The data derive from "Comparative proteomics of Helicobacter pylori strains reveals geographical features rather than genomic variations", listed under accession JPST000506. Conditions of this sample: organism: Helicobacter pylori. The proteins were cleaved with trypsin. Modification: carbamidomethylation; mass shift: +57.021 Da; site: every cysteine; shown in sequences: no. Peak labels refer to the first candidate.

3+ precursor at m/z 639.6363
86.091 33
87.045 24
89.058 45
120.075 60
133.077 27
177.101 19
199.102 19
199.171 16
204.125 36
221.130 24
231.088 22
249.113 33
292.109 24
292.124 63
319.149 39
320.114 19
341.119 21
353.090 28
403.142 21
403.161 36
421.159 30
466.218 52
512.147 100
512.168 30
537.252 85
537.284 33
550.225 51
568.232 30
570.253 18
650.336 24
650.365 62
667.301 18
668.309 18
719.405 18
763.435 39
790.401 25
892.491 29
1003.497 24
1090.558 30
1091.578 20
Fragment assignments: nothing assigned
Proposed peptides: {"EDGLLMIYTLEESFEK": 0.60, "DDNPQEPKTEIIENFK": 0.15, "something unlisted": 0.25}
Different peptides fit this precursor.
Observed mass: 1915.887 Da